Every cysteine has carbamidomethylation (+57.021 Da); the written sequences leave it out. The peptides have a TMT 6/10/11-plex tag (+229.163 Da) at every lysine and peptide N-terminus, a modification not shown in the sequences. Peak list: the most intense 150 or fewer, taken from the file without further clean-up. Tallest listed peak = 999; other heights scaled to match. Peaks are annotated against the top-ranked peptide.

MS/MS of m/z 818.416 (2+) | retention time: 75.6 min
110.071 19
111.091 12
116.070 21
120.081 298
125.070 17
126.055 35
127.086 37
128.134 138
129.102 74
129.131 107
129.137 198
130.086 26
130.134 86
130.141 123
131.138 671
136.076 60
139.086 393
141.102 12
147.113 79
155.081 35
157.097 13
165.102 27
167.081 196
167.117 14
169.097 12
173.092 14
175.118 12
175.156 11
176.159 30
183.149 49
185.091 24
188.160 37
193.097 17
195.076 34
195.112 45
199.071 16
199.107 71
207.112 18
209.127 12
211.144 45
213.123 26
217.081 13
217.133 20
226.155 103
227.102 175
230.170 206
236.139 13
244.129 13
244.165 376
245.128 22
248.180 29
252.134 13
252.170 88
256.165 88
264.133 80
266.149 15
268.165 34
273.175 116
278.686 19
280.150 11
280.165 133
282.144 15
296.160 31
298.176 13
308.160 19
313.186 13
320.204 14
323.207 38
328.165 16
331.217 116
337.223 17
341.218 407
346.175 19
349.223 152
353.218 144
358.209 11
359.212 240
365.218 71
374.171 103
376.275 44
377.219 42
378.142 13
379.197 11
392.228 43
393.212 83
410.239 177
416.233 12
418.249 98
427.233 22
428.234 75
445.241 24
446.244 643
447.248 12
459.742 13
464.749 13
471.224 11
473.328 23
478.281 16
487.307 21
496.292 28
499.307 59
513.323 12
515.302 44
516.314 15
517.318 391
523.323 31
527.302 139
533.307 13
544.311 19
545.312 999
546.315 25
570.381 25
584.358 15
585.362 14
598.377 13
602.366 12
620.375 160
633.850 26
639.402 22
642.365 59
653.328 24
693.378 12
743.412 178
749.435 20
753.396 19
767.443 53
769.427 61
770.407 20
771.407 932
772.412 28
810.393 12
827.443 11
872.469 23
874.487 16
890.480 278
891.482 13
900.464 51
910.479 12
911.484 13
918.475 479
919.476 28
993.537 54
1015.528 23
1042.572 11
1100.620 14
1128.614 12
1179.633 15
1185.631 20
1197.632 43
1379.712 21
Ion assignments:
- y1 +R, 175.118
- y2 +R, 331.217
- b1 +E, 359.212
- b5, 771.407
- b6 +E, 900.464
- b5-H2O, 753.396
- a6, 872.469
- F immonium, 120.081
- intact tag, 230.170
- reporter ion, 128.134
- reporter ion, 129.131
- reporter ion, 129.137
- reporter ion, 130.134
- reporter ion, 130.141
- reporter ion, 131.138
- b5 isotope, 772.412
Assignment: EVQQGEEFERR [favoured, 75%]; or other [outside chance, 25%]
Observed mass: 1634.817 Da

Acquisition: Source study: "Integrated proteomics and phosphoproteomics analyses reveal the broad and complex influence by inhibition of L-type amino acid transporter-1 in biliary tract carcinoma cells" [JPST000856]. Organism: Homo sapiens. Sample details: strain: KKU-100; material: biliary tract cancer cells; extract: IMAC phosphopeptide enrichment. Cleavage enzyme: trypsin. Spectra were acquired on Q Exactive.